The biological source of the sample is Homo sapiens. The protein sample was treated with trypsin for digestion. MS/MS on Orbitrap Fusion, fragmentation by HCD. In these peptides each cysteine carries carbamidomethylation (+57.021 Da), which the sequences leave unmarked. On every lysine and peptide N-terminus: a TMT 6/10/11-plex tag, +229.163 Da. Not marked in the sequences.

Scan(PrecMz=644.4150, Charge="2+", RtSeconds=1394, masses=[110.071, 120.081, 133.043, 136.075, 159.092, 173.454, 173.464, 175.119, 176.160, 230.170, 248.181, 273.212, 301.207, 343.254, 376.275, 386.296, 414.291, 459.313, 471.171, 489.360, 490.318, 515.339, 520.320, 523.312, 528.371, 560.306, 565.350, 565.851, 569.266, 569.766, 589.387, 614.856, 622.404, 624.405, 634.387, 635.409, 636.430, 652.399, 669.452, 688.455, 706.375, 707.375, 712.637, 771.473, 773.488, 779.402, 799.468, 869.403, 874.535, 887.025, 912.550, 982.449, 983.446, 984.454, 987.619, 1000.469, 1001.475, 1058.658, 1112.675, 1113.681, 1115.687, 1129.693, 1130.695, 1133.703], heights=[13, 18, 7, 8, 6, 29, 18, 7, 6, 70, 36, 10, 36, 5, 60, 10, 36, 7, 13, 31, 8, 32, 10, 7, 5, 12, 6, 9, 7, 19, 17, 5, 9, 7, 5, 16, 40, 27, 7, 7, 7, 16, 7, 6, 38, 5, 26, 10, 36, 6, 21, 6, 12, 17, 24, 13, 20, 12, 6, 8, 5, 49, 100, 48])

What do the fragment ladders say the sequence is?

The precursor appears at m/z 644.4150 with charge 2+; its neutral mass is 1286.815 Da.

y series, C-terminal end first, starting from the mass of water plus a proton (19.018):
y1 376.275: +357.257 = K(+229.16)
y2 489.360: +113.085 = L/I
y3 636.430: +147.070 = F
y4 773.488: +137.058 = H
y5 874.535: +101.047 = T
y6 987.619: +113.084 = L/I
From the final y ion to the full peptide (MH+): 300.20 = A with the terminal +229.16

Series: b; read from: N-terminus; start: a proton (1.007):
b1 301.207: +300.200 = A with the terminal +229.16
b2 414.291: +113.084 = L/I
b3 515.339: +101.048 = T
b4 652.399: +137.060 = H
b5 799.468: +147.069 = F
b6 912.550: +113.082 = L/I
Whole peptide (MH+, less water) minus the last b ion: 357.26 = K(+229.16)

The spectrum is assigned to ALTHFLK, calculated mass 1286.812 Da. Caveat: nothing in these steps tells L from I.

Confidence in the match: confident
Labelled peaks: y1 = 376.275; y2 = 489.360; y3 = 636.430; y4 = 773.488; y5 = 874.535; y6 = 987.619; b1 = 301.207; b2 = 414.291; b3 = 515.339; b4 = 652.399; b5 = 799.468; b6 = 912.550; b4-H2O = 634.387; a1 = 273.212; a2 = 386.296; a4 = 624.405; a5 = 771.473; parent-H2O++ = 635.409; imm H = 110.071; imm F = 120.081; intact tag = 230.170